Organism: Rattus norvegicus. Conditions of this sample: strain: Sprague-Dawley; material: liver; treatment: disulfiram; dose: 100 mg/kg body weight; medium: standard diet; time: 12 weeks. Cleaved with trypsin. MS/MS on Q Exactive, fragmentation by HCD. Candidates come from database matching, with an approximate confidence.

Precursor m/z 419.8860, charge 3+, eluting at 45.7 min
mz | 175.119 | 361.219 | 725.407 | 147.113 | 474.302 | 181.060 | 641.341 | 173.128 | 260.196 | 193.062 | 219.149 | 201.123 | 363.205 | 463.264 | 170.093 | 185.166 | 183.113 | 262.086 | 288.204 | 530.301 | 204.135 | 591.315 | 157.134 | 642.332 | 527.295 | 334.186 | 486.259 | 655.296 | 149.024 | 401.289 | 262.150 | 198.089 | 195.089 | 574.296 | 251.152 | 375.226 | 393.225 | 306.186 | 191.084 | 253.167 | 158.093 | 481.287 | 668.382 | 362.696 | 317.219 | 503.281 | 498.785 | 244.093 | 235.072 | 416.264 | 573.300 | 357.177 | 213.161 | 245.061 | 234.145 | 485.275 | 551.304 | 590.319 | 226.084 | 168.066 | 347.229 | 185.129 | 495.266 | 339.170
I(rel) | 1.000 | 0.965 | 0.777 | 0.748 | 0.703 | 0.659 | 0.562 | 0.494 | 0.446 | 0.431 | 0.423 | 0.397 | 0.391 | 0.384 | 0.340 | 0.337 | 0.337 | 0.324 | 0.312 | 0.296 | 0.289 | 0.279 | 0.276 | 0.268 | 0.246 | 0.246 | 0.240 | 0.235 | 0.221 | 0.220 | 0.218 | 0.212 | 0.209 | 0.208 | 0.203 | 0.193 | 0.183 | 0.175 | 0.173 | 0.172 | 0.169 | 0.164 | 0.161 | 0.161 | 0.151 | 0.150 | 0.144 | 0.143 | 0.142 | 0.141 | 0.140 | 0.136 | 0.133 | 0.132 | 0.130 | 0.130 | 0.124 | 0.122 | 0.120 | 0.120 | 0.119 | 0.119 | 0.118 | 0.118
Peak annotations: y(1)-NH3 (158.09) | y(1) (175.12) | b(2)-CH4SO (198.09) | b(2)-NH3 (245.06) | b(2) (262.09) | y(2) (262.15) | y(5)++ (306.19) | y(3) (361.22) | y(7)++ (363.21) | y(9)++ (463.26) | y(4) (474.30) | y(10)++ (498.79) | y(6) (668.38) | y(7) (725.41)
Best match: NM[Oxidation]ASLGGHIVSR 95%
Mods: oxidation on M2 | Monoisotopic mass: 1256.6296 Da | Precursor mass error: +5.3 ppm | Explained intensity: 32% | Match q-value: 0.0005 | Source protein: Aldehyde oxidase 1 (Aox1, Q9Z0U5) | Protein's organism: Rattus norvegicus | Measured neutral mass: 1256.636 Da | Residues whose order the peaks leave open: N1-M2, S4-L5